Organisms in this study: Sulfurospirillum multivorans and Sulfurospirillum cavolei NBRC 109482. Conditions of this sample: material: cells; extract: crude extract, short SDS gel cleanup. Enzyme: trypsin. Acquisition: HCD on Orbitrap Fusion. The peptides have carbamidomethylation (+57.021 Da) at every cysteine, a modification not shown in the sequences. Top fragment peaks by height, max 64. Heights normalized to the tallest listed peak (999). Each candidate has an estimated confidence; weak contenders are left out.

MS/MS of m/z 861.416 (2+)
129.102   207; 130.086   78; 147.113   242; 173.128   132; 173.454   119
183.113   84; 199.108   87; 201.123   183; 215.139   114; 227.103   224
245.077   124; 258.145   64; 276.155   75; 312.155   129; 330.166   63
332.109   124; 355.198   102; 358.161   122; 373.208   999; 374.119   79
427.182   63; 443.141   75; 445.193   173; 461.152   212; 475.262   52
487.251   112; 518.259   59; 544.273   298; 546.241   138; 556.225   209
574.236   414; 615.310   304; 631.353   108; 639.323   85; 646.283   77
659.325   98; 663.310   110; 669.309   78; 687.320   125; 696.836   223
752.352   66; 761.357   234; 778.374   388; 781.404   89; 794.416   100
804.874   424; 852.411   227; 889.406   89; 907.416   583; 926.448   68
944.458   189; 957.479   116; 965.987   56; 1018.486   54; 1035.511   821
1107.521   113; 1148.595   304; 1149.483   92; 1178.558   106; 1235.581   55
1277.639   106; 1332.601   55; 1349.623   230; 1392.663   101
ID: LSEDEIKEYAGNPEK
Certainty: 99%
Alternative assignments: none close
Modifications: none; Molecular formula: C74H116N18O29; Cleavages seen: 14 of 14; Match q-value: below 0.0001; Source protein: Trigger factor (tig, A0AA86APX4); Position in protein: 331-345; Organism: Sulfurospirillum multivorans; Neutral mass: 1720.817 Da; Order not fixed by the main ion series: none
Fragment matches:
129.102   207 y1-H2O; 130.086   78 y1-NH3; 147.113   242 y1; 173.128   132 a2; 173.454   119 ?
183.113   84 b2-H2O; 199.108   87 internal PE-CO; 201.123   183 b2; 215.139   114 ?; 227.103   224 internal PE
245.077   124 internal ED; 258.145   64 y2-H2O; 276.155   75 y2; 312.155   129 b3-H2O; 330.166   63 b3
332.109   124 internal SED; 355.198   102 y3-H2O; 358.161   122 internal DEI; 373.208   999 y3; 374.119   79 internal EDE
427.182   63 b4-H2O; 443.141   75 ?; 445.193   173 b4; 461.152   212 internal SEDE; 475.262   52 ?
487.251   112 y4; 518.259   59 y9(2+); 544.273   298 y5; 546.241   138 a5; 556.225   209 b5-H2O
574.236   414 b5; 615.310   304 y6; 631.353   108 ?; 639.323   85 y11(2+); 646.283   77 ?
659.325   98 a6; 663.310   110 ?; 669.309   78 b6-H2O; 687.320   125 b6; 696.836   223 y12(2+)
752.352   66 y13-H2O(2+); 761.357   234 y13(2+); 778.374   388 y7; 781.404   89 ?; 794.416   100 ?
804.874   424 y14(2+); 852.411   227 parent-H2O(2+); 889.406   89 y8-H2O; 907.416   583 y8; 926.448   68 b8-H2O
944.458   189 b8; 957.479   116 ?; 965.987   56 ?; 1018.486   54 y9-NH3; 1035.511   821 y9
1107.521   113 b9; 1148.595   304 y10; 1149.483   92 ?; 1178.558   106 b10; 1235.581   55 b11
1277.639   106 y11; 1332.601   55 b12-NH3; 1349.623   230 b12; 1392.663   101 y12